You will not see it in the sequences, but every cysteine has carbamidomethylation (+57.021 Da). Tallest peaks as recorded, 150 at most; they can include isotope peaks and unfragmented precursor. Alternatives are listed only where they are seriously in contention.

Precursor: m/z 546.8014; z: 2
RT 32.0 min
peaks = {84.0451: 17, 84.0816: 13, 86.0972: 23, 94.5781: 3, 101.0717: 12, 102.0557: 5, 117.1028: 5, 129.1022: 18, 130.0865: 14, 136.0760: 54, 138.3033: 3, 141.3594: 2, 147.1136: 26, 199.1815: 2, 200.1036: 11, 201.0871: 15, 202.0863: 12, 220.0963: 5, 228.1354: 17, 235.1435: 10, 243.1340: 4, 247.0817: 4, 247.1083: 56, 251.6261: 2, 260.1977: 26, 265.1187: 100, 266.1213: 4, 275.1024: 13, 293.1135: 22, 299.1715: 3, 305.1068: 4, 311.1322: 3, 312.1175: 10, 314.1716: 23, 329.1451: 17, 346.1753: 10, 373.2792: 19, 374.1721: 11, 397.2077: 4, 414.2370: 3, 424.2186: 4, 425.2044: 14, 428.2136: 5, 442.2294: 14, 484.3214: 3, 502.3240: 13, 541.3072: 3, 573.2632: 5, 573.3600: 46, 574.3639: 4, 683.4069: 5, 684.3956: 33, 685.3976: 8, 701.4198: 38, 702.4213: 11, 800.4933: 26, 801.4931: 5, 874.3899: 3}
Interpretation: EYVQAELLK
How sure: 99%
Theoretical neutral mass: 1091.5863 Da
Cleavages seen: 7 of 8
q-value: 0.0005
Observed mass: 1091.588 Da
Order taken from the database: E1-Y2
Annotation:
84.0451 → E-18 immonium
84.0816 → K-17 immonium
86.0972 → L/I immonium
101.0717 → Q immonium
102.0557 → a1
129.1022 → y1-18
130.0865 → y1-17
136.0760 → Y immonium
147.1136 → y1
200.1036 → internal QA
201.0871 → internal AE
228.1354 → internal VQ
243.1340 → internal EL
260.1977 → y2
265.1187 → a2
266.1213 → a2+i
275.1024 → b2-18
293.1135 → b2
299.1715 → internal VQA
314.1716 → internal AEL
329.1451 → internal QAE
373.2792 → y3
374.1721 → b3-18
428.2136 → internal VQAE
442.2294 → internal QAEL
502.3240 → y4
573.2632 → b5-18
573.3600 → y5
574.3639 → y5+i
683.4069 → y6-18
684.3956 → y6-17
685.3976 → y6-17+i
701.4198 → y6
702.4213 → y6+i
800.4933 → y7
801.4931 → y7+i

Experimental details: Source organism: Sordaria macrospora. Digestion: trypsin. Precursors were fragmented using HCD; instrument: Q Exactive HF.